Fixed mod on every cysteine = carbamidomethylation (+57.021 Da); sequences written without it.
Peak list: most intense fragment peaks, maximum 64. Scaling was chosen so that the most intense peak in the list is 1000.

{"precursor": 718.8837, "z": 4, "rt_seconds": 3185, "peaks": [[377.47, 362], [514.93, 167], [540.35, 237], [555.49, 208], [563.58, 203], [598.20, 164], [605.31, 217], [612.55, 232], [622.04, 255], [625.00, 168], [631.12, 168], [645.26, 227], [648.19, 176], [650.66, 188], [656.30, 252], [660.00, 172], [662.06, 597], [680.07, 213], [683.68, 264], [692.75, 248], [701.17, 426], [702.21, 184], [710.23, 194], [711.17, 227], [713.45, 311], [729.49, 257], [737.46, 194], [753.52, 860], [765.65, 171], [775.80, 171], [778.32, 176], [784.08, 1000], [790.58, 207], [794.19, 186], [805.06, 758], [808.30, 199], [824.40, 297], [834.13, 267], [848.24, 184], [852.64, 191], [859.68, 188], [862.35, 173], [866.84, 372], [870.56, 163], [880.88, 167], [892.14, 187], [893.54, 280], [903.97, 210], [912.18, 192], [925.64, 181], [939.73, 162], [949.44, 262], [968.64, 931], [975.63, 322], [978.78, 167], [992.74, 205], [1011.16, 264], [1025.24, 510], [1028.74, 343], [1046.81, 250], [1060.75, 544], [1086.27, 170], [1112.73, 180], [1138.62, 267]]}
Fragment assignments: 656.30 (y6), 753.52 (y7 +P), 377.47 (y7 2+), 824.40 (y8 +A), 1138.62 (y12), 605.31 (y13 2+ +A), 662.06 (b11 2+), 784.08 (b13 2+ +PM[Oxidation]), 968.64 (b18 2+), 1025.24 (b19 2+ +L), 1060.75 (b20 2+ +A), 949.44 (b7-NH3), 555.49 (y5 or b14 3+)
Possible peptides: {"TYEIRRFSTPAPM[Oxidation]PASGGLAPTVLAPR": "99%"}
Mods: oxidation on M13; Chemical formula: C128H206N36O37S; Monoisotopic mass: 2871.5065 Da; Mass error: -0.3 ppm; Cleavages seen: 8 of 26; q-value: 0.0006; Source protein: Synaptopodin 2-like protein (SYNPO2L, A0A6J0TH30); Order not fixed by the main ion series: T1-A11, P12-M13, S16-G18, T22-R27

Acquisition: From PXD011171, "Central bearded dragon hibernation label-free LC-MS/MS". The sample was prepared from Pogona vitticeps. Digestion: trypsin. Source instrument: Orbitrap Fusion Lumos. Fragment m/z values are accurate only to about 0.5.